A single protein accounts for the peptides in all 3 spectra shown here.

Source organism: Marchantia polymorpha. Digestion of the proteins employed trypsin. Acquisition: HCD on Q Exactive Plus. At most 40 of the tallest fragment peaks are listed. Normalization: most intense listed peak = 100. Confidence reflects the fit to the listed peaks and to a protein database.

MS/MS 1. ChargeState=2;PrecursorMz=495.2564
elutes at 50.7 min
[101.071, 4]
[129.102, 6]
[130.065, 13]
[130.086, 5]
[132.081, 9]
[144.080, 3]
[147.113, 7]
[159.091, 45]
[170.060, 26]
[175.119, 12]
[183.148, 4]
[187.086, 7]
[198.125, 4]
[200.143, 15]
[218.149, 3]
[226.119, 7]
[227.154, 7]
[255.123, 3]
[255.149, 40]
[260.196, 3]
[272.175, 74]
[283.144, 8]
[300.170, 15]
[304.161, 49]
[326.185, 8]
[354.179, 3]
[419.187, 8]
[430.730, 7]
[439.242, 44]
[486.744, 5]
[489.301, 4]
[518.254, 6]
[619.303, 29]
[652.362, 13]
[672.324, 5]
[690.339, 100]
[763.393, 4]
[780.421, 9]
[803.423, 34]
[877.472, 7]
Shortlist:
1. WLATVDER, 0.99
Labelled peaks:
[101.071, 4] <?>
[129.102, 6] <?>
[130.065, 13] <?>
[130.086, 5] <?>
[132.081, 9] <?>
[144.080, 3] <?>
[147.113, 7] <?>
[159.091, 45] <imm W>
[170.060, 26] <?>
[175.119, 12] <y1>
[183.148, 4] <?>
[187.086, 7] <?>
[198.125, 4] <?>
[200.143, 15] <?>
[218.149, 3] <?>
[226.119, 7] <?>
[227.154, 7] <?>
[255.123, 3] <?>
[255.149, 40] <?>
[260.196, 3] <?>
[272.175, 74] <a2>
[283.144, 8] <?>
[300.170, 15] <b2>
[304.161, 49] <y2>
[326.185, 8] <?>
[354.179, 3] <?>
[419.187, 8] <y3>
[430.730, 7] <?>
[439.242, 44] <?>
[486.744, 5] <parent-17(2+)>
[489.301, 4] <?>
[518.254, 6] <y4>
[619.303, 29] <y5>
[652.362, 13] <?>
[672.324, 5] <y6-18>
[690.339, 100] <y6>
[763.393, 4] <?>
[780.421, 9] <?>
[803.423, 34] <y7>
[877.472, 7] <?>
Probably co-isolated: LPQYSLAAK/2 at m/z 495.78, with 147.113 y1; 218.149 y2; 489.301 y5; 652.362 y6; 780.421 y7; 877.472 y8

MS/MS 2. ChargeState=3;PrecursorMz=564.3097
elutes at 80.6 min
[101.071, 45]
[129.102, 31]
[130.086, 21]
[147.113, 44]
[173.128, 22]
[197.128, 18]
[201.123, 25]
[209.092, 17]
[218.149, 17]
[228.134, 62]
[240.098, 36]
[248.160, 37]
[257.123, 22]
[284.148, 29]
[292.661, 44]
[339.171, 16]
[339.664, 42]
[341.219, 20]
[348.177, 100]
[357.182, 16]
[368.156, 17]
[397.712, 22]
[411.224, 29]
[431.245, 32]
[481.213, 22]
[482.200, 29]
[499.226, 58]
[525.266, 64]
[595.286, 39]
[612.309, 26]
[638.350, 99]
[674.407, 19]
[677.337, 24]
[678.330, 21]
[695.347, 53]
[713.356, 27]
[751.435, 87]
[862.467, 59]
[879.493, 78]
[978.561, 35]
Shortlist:
1. QQQNITVQLLNYTK, 0.99
Labelled peaks:
[101.071, 45] <a1>
[129.102, 31] <y1-18>
[130.086, 21] <y1-17>
[147.113, 44] <y1>
[173.128, 22] <internal TV-28>
[197.128, 18] <?>
[201.123, 25] <internal TV>
[209.092, 17] <?>
[218.149, 17] <?>
[228.134, 62] <internal NI>
[240.098, 36] <b2-17>
[248.160, 37] <y2>
[257.123, 22] <b2>
[284.148, 29] <?>
[292.661, 44] <?>
[339.171, 16] <?>
[339.664, 42] <?>
[341.219, 20] <internal VQL>
[348.177, 100] <?>
[357.182, 16] <?>
[368.156, 17] <b3-17>
[397.712, 22] <?>
[411.224, 29] <y3>
[431.245, 32] <y7-18(2+)>
[481.213, 22] <b4-18>
[482.200, 29] <b4-17>
[499.226, 58] <b4>
[525.266, 64] <y4>
[595.286, 39] <b5-17>
[612.309, 26] <b5>
[638.350, 99] <y5>
[674.407, 19] <?>
[677.337, 24] <?>
[678.330, 21] <?>
[695.347, 53] <b6-18>
[713.356, 27] <b6>
[751.435, 87] <y6>
[862.467, 59] <y7-17>
[879.493, 78] <y7>
[978.561, 35] <y8>

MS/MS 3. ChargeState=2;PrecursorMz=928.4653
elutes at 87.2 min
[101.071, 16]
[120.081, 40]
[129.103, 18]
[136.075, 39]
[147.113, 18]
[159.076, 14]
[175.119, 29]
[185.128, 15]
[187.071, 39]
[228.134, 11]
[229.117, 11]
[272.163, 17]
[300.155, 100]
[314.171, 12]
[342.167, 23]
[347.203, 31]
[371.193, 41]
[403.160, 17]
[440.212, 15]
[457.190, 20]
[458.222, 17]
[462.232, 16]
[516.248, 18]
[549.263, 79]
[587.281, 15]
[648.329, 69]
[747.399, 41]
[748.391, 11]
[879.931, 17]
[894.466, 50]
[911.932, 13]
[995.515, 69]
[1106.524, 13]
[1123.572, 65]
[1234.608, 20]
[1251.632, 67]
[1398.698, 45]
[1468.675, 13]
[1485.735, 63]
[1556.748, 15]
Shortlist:
1. DALASFQQTFVVSDATR, 0.99
Labelled peaks:
[101.071, 16] <imm Q>
[120.081, 40] <imm F>
[129.103, 18] <?>
[136.075, 39] <?>
[147.113, 18] <?>
[159.076, 14] <a2>
[175.119, 29] <y1>
[185.128, 15] <internal AL>
[187.071, 39] <b2>
[228.134, 11] <?>
[229.117, 11] <?>
[272.163, 17] <a3>
[300.155, 100] <b3>
[314.171, 12] <?>
[342.167, 23] <?>
[347.203, 31] <y3>
[371.193, 41] <b4>
[403.160, 17] <?>
[440.212, 15] <b5-18>
[457.190, 20] <?>
[458.222, 17] <b5>
[462.232, 16] <y4>
[516.248, 18] <?>
[549.263, 79] <y5>
[587.281, 15] <b6-18>
[648.329, 69] <y6>
[747.399, 41] <y7>
[748.391, 11] <?>
[879.931, 17] <?>
[894.466, 50] <y8>
[911.932, 13] <?>
[995.515, 69] <y9>
[1106.524, 13] <?>
[1123.572, 65] <y10>
[1234.608, 20] <y11-17>
[1251.632, 67] <y11>
[1398.698, 45] <y12>
[1468.675, 13] <?>
[1485.735, 63] <y13>
[1556.748, 15] <?>

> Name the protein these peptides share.
non-specific serine/threonine protein kinase (AXG93_2587s1380, A0A176WSA1).

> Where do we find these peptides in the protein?
WLATVDER (126-133), DALASFQQTFVVSDATR (284-300), QQQNITVQLLNYTK (650-663).

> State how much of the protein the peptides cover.
covered=39; length=1115 residues; coverage=3%